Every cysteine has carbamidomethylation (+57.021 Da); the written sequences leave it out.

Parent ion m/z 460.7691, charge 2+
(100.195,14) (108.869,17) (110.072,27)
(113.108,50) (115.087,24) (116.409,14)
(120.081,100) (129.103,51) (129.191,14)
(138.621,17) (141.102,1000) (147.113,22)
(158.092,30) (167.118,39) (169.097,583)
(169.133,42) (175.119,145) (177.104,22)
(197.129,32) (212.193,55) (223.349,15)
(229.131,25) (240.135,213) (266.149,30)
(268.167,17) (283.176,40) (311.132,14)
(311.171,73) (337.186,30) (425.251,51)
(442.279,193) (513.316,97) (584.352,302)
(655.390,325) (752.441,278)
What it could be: {"APPALPRAAG": 0.90}
Modified residues: none; Molecular formula: C41H69N13O11; Monoisotopic mass: 919.5240 Da; Precursor mass error: -0.3 ppm; Explained intensity: 65%; Protein match: DUF2946 domain-containing protein (H16_B2121, Q0JZC1); Position in protein: 126-135; Organism: Cupriavidus necator; Measured neutral mass: 919.524 Da
Identified fragments:
y(6) 584.352
y(7) 655.390
y(8) 752.441
y(9)(2+) 425.251
b(2) 169.097
b(3) 266.149
b(4) 337.186
a(2) 141.102

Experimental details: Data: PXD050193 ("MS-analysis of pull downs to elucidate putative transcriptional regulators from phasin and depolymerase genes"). Origin (species): Cupriavidus necator H16. Sample details: strain: Re2058/pCB113 (derived from H16); material: promoter pull-down eluate from crude protein extract; medium: mineral salts medium with canola oil and urea; treatment: promoter DNA pull-down. Protease for the digest: trypsin. Which instrument? Q Exactive HF. Processing: isotope clusters collapsed and converted to charge 1; other peaks left as measured.